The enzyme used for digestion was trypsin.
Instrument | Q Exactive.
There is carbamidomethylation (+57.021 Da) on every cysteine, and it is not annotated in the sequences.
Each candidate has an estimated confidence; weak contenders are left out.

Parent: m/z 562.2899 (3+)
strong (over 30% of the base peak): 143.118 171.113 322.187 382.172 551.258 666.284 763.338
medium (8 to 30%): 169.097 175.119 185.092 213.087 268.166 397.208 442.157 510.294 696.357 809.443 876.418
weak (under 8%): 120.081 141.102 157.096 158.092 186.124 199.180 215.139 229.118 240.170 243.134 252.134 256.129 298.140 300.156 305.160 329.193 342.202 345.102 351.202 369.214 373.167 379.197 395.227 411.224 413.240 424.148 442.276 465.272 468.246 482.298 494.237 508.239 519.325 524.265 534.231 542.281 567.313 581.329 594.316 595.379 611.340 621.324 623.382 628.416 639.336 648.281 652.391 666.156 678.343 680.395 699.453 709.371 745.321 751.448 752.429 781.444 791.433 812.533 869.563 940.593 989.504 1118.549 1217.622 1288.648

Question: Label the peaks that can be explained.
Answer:
175.119  y1
322.187  y2
494.237  y4
551.258  y5
666.284  y6
763.338  y7
382.172  y7^2+
876.418  y8
989.504  y9
1118.549  y10
1217.622  y11
1288.648  y12
171.113  b2
300.156  b3
397.208  b4
468.246  b5
567.313  b6
696.357  b7
809.443  b8
158.092  y1-NH3
305.160  y2-NH3
534.231  y5-NH3
745.321  y7-H2O
373.167  y7-H2O^2+
379.197  b4-H2O
678.343  b7-H2O
791.433  b8-H2O
143.118  a2
369.214  a4
781.444  a8
141.102  PA-CO internal
169.097  PA internal
185.092  PD-CO internal
213.087  PD internal
215.139  LE-CO internal
229.118  VE internal
243.134  LE internal
268.166  PAV internal
298.140  EPA internal
342.202  VEL internal
345.102  DGGD internal
411.224  LEPA internal
413.240  AVEL internal
442.157  PDGGD internal
510.294  PAVEL internal
120.081  imm. F

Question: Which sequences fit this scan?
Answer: GLEPAVELLPDGGDFR - firm

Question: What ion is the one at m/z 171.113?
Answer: m/z 171.113 is due to b2, that is, the first 2 residues (GL), charge 1+.

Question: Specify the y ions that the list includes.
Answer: y1, y2, y4, y5, y6, y7, y8, y9, y10, y11 and y12.

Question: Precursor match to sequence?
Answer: Computed m/z 562.2895, giving +0.6 ppm error.